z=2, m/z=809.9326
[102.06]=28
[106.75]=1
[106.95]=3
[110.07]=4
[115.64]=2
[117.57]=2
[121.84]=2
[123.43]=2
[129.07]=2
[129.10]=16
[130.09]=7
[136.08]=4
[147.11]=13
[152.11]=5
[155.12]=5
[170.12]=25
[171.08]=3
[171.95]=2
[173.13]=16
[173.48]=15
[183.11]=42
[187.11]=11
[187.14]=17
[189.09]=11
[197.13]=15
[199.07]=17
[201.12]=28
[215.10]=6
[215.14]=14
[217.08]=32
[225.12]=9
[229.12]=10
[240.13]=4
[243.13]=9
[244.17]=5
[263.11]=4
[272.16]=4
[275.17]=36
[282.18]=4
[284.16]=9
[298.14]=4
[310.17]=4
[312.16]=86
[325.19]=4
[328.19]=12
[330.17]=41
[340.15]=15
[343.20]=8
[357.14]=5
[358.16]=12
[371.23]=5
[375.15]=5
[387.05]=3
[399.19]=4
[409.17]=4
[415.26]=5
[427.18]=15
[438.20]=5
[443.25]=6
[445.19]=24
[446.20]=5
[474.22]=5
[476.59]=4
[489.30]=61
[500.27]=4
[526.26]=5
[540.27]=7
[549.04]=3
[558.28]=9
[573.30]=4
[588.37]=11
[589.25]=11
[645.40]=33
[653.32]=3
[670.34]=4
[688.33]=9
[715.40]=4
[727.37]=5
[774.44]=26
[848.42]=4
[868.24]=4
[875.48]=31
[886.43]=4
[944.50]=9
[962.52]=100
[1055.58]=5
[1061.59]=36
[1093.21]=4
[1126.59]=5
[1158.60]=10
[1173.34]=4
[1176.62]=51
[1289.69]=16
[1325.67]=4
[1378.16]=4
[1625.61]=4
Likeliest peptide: LSEIDVSTEGVK(+86.04)GAK (strong)
Modified residues: hydroxyisobutyrylation on K12
Monoisotopic mass: 1617.8461 Da
Mass error: +2.8 ppm
Explained intensity: 76%
Precursor neutral mass: 1617.851 Da
Interpreted peaks: [(962.52, "y9"), (312.16, "b3-H2O"), (489.30, "y4"), (1176.62, "y11"), (183.11, "b2-H2O"), (330.17, "b3"), (275.17, "y3"), (1061.59, "y10"), (645.40, "y6"), (217.08, "internal SE"), (875.48, "y8"), (201.12, "b2"), (102.06, "Imm-E"), (774.44, "y7"), (445.19, "internal SEID"), (199.07, "internal SE-H2O"), (1289.69, "y12"), (129.10, "y1-H2O"), (173.13, "a2"), (340.15, "internal EID-H2O"), (215.14, "internal EI-CO"), (147.11, "y1"), (328.19, "internal IDV"), (358.16, "internal EID"), (189.09, "internal ST"), (187.11, "internal VS"), (588.37, "y5"), (229.12, "internal ID"), (1158.60, "y11-H2O"), (558.28, "b5"), (225.12, "internal EI-H2O"), (243.13, "internal EI"), (343.20, "internal K(+86.04)GA"), (540.27, "b5-H2O"), (130.09, "y1-NH3"), (215.10, "internal DV"), (443.25, "b4"), (415.26, "a4"), (244.17, "internal K(+86.04)G-CO"), (375.15, "internal STEG"), (500.27, "internal EGVK(+86.04)"), (272.16, "internal K(+86.04)G"), (171.08, "internal ST-H2O"), (129.07, "internal GA")]

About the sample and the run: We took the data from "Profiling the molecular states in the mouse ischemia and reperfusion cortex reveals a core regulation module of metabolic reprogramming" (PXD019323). The origin of the sample is Mus musculus. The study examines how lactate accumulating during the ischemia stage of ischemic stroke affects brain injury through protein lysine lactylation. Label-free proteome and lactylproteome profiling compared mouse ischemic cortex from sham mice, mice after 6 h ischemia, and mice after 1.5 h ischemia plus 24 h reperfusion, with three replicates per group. The digest was prepared with trypsin. Instrument: Q Exactive Plus; fragmentation: HCD.